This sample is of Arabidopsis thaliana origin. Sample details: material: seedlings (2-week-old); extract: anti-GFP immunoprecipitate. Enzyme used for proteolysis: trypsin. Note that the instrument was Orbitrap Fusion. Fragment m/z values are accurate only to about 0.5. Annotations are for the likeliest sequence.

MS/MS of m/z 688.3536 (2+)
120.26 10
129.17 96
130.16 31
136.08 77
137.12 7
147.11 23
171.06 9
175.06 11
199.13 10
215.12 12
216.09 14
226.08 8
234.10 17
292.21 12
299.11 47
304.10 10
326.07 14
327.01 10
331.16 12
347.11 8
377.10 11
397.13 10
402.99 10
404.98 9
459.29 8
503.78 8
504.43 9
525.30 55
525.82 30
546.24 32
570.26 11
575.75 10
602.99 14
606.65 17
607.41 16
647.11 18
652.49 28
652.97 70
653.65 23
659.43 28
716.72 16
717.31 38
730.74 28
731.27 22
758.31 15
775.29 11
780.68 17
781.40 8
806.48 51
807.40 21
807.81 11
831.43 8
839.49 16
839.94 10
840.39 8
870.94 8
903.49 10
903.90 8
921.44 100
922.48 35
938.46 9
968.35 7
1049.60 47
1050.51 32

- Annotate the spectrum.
  175.06 (y1 +R), 331.16 (y3 +GV), 459.29 (y4 +Q), 546.24 (y5 +S), 659.43 (y6 +L), 806.48 (y7 +F), 921.44 (y8 +D), 1049.60 (y9 +K), 525.30 (y9^2+), 570.26 (b4), 717.31 (b5 +F), 903.49 (y8-18), 299.11 (a2), 807.40 (y7 M+1), 922.48 (y8 M+1), 1050.51 (y9 M+1)

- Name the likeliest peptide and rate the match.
  YYKDFLSQGVR
P(correct): 99%
Other contenders: none close

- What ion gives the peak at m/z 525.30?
  m/z 525.30 corresponds to y9^2+, i.e. the last 9 residues (KDFLSQGVR), charge 2+.

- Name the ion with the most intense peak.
  At m/z 921.44: y8, corresponding to the last 8 residues (DFLSQGVR), charge 1+.